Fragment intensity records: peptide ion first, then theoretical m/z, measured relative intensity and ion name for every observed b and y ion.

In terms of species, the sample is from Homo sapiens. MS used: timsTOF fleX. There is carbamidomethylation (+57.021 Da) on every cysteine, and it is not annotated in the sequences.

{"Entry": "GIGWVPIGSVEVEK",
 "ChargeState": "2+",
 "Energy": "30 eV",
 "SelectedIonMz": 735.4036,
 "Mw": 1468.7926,
 "mz": [414.2136, 513.2820, 603.3348, 610.3348, 690.3668, 723.4188, 747.3883, 780.4403, 957.5251, 1056.5935, 1242.6729, 1299.6943],
 "intensity": [30, 30, 20, 13, 14, 14, 9, 21, 100, 27, 16, 20],
 "ann": ["b4", "b5", "y5", "b6", "y6", "b7", "y7", "b8", "y9", "y10", "y11", "y12"]}

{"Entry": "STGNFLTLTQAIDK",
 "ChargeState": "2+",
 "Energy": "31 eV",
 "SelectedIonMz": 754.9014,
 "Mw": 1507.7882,
 "mz": [262.1397, 360.1514, 375.2238, 446.2609, 507.2198, 574.3195, 620.3038, 675.3672, 721.3515, 788.4512, 834.4356, 889.4989, 935.4833, 1002.5830, 1063.5419, 1134.5790, 1149.6514, 1247.6631, 1263.6943, 1320.7158],
 "intensity": [48, 56, 12, 17, 60, 27, 37, 41, 28, 48, 17, 100, 29, 71, 17, 21, 10, 7, 26, 14],
 "ann": ["y2", "b4", "y3", "y4", "b5", "y5", "b6", "y6", "b7", "y7", "b8", "y8", "b9", "y9", "b10", "b11", "y10", "b12", "y11", "y12"]}

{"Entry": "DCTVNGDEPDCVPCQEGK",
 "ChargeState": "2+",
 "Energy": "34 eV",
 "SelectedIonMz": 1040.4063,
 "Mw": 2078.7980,
 "mz": [590.2239, 718.3188, 817.3873, 891.3149, 1263.4253],
 "intensity": [100, 90, 88, 22, 73],
 "ann": ["b5", "y6", "y7", "b8", "b11"]}

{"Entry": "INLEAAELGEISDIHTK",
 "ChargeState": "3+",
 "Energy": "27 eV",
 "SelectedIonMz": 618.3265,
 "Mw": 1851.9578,
 "mz": [228.1343, 341.2183, 385.2194, 407.2269, 470.2609, 471.7482, 498.3035, 541.2980, 612.3351, 613.3304, 621.3223, 656.8408, 692.3594, 700.3624, 741.3777, 756.8807, 803.4096, 813.4227, 813.4465, 870.4442, 942.4891, 999.5106, 1040.5259, 1112.5946, 1312.6743],
 "intensity": [67, 47, 43, 7, 18, 100, 21, 15, 55, 45, 51, 49, 95, 40, 34, 31, 33, 49, 17, 56, 53, 37, 37, 41, 32],
 "ann": ["b2", "b3", "y3", "y7^2+", "b4", "y8^2+", "y4", "b5", "b6", "y5", "y11^2+", "y12^2+", "y13^2+", "y6", "b7", "y14^2+", "b15^2+", "y15^2+", "y7", "y16^2+", "y8", "y9", "b10", "y10", "y12"]}

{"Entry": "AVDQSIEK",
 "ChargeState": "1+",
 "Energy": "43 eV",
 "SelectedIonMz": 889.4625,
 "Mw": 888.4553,
 "mz": [276.1554, 389.2395, 476.2715, 604.3301, 614.3144, 719.3570, 743.3570, 818.4254],
 "intensity": [100, 66, 89, 85, 73, 25, 36, 49],
 "ann": ["y2", "y3", "y4", "y5", "b6", "y6", "b7", "y7"]}

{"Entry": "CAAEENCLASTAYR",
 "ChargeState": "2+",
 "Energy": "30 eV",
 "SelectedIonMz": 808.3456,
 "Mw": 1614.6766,
 "mz": [303.1122, 338.1823, 409.2194, 432.1548, 510.2671, 561.1973, 597.2991, 668.3362, 675.2403, 781.4203, 941.4509, 948.3550, 1019.3921, 1055.4939, 1106.4241, 1184.5365, 1207.4718, 1313.5791, 1384.6162],
 "intensity": [30, 70, 52, 62, 26, 68, 37, 100, 38, 48, 64, 59, 36, 32, 41, 50, 9, 8, 10],
 "ann": ["b3", "y2", "y3", "b4", "y4", "b5", "y5", "y6", "b6", "y7", "y8", "b8", "b9", "y9", "b10", "y10", "b11", "y11", "y12"]}

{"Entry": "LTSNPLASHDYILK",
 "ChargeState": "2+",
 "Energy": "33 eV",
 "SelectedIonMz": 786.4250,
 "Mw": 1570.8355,
 "mz": [260.1969, 373.2809, 416.2140, 513.2667, 536.3442, 626.3508, 651.3712, 697.3879, 788.4301, 875.4622, 921.4789, 946.4993, 1036.5059, 1059.5834, 1156.6361, 1199.5691, 1312.6532, 1357.7111, 1425.7373],
 "intensity": [63, 64, 94, 68, 25, 36, 63, 62, 100, 60, 27, 43, 59, 21, 57, 58, 33, 37, 18],
 "ann": ["y2", "y3", "b4", "b5", "y4", "b6", "y5", "b7", "y6", "y7", "b9", "y8", "b10", "y9", "y10", "b11", "b12", "y12", "b13"]}

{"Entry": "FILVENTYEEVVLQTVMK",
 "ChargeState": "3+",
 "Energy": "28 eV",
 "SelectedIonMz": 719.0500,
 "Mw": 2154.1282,
 "mz": [261.1598, 360.2097, 374.2438, 377.2217, 409.7439, 459.2781, 478.2694, 588.3207, 602.3548, 606.3279, 669.8523, 716.3978, 719.4120, 720.3762, 817.4454, 818.4804, 841.9189, 891.4531, 917.5488, 947.9952, 980.5088, 1004.5372, 1046.5914, 1109.5514, 1175.6340, 1238.5940, 1337.6624],
 "intensity": [59, 64, 77, 70, 87, 98, 66, 72, 46, 100, 45, 42, 61, 54, 46, 70, 64, 52, 46, 71, 31, 31, 9, 21, 70, 57, 50],
 "ann": ["b2", "y6^2+", "b3", "y3", "y7^2+", "y8^2+", "y4", "y10^2+", "b5", "y5", "y11^2+", "b6", "y6", "y12^2+", "b7", "y7", "y14^2+", "y15^2+", "y8", "y16^2+", "b8", "y17^2+", "y9", "b9", "y10", "b10", "b11"]}

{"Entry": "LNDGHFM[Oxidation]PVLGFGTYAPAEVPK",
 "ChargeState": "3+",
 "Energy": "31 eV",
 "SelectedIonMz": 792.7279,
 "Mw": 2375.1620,
 "mz": [244.1656, 343.1612, 343.2340, 488.2609, 514.2369, 570.7789, 590.3058, 599.2897, 618.8166, 640.3665, 672.8239, 675.3586, 701.3347, 711.4036, 751.8585, 773.4192, 831.3454, 833.3901, 846.9369, 868.9087, 874.4669, 928.3982, 975.5146, 1017.4749, 1027.4666, 1032.5360, 1067.0092, 1140.5507, 1179.6045, 1197.5721, 1236.6260, 1344.6405, 1349.7100, 1401.6620],
 "intensity": [49, 31, 86, 67, 100, 28, 85, 68, 66, 84, 26, 24, 55, 46, 37, 41, 33, 17, 44, 36, 49, 32, 29, 48, 25, 31, 34, 14, 24, 11, 14, 6, 15, 6],
 "ann": ["y2", "b3", "y3", "y9^2+", "b9^2+", "b10^2+", "y11^2+", "b11^2+", "y12^2+", "y6", "b12^2+", "y13^2+", "b13^2+", "y7", "b14^2+", "y15^2+", "b7", "b15^2+", "y16^2+", "b16^2+", "y8", "b8", "y9", "b19^2+", "b9", "y10", "b20^2+", "b10", "y11", "b11", "y12", "b12", "y13", "b13"]}

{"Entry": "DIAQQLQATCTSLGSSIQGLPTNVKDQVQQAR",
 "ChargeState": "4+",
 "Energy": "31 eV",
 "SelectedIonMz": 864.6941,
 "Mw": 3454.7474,
 "mz": [300.1554, 428.2140, 486.7647, 556.2726, 669.3566, 692.3706, 777.4233, 797.4152, 841.4526, 844.4272, 868.4523, 897.9947, 941.5107, 969.5000, 972.5221, 985.0267, 1013.5374, 1070.0795, 1129.5306, 1317.6104],
 "intensity": [51, 30, 36, 31, 11, 100, 30, 23, 38, 23, 24, 41, 27, 12, 17, 46, 19, 24, 21, 24],
 "ann": ["b3", "b4", "y8^2+", "b5", "b6", "y12^2+", "y14^2+", "b7", "y15^2+", "y7", "b8", "y16^2+", "y17^2+", "b9", "y8", "y18^2+", "y19^2+", "y20^2+", "b10", "b12"]}

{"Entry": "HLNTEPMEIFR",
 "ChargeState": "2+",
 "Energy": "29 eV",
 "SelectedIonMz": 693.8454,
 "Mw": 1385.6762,
 "mz": [435.2714, 595.2834, 695.3545, 792.4073, 1022.4976, 1136.5405, 1212.5718],
 "intensity": [72, 37, 100, 36, 38, 62, 54],
 "ann": ["y3", "b5", "y5", "y6", "y8", "y9", "b10"]}

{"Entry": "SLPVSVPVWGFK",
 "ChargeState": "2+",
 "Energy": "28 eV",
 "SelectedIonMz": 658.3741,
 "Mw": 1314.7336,
 "mz": [351.2027, 397.2445, 484.2766, 537.2820, 583.3450, 636.3504, 733.4032, 832.4716, 919.5036, 1018.5720, 1115.6248],
 "intensity": [54, 9, 71, 48, 70, 7, 76, 42, 100, 9, 79],
 "ann": ["y3", "b4", "b5", "y4", "b6", "y5", "y6", "y7", "y8", "y9", "y10"]}